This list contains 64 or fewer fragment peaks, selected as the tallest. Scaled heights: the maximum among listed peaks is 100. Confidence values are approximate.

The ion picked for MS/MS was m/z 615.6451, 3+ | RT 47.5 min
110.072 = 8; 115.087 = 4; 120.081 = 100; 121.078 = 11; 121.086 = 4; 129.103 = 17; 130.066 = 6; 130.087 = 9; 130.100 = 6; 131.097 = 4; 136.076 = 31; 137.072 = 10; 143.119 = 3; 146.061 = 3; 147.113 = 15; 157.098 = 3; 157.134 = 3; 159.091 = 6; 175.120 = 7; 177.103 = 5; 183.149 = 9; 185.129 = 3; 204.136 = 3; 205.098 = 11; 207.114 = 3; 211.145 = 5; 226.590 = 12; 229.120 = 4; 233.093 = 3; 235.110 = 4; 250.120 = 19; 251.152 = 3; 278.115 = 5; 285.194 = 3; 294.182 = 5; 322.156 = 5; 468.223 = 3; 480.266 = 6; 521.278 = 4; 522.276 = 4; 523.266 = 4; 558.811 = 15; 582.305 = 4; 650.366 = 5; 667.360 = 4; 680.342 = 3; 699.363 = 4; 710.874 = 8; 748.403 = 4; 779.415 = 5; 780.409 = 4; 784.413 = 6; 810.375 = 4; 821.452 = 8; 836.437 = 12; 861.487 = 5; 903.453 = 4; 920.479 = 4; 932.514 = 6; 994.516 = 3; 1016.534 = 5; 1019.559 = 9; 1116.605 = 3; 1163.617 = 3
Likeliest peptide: NYFSGLFLC(+57.02)RPTGQGK
Estimated probability: 0.99
Chemical formula: C83H125N23O23S
Monoisotopic mass: 1843.9039 Da
Precursor error: +5.2 ppm
Backbone bonds with an ion: 8 of 15
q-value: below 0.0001
Neutral mass: 1843.913 Da
Residues the ladder does not order: N1-Y2, G5-L6, C9-Q14
Fragment annotation:
147.113	y1
204.136	y2
903.453	y8
1016.534	y9
1163.617	y10
582.305	y10^2+
667.360	y12^2+
710.874	y13^2+
784.413	y14^2+
278.115	b2
129.103	y1-H2O
130.087	y1-NH3
250.120	a2
207.114	int(FS-CO)
235.110	int(FS)
120.081	immonium F
136.076	immonium Y
121.086	immonium F isotope

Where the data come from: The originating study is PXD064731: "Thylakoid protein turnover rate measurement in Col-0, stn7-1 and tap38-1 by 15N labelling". Source organism: Arabidopsis thaliana. Peptides were produced with trypsin as the protease. Spectra were acquired by HCD fragmentation; the instrument was Orbitrap Exploris 240.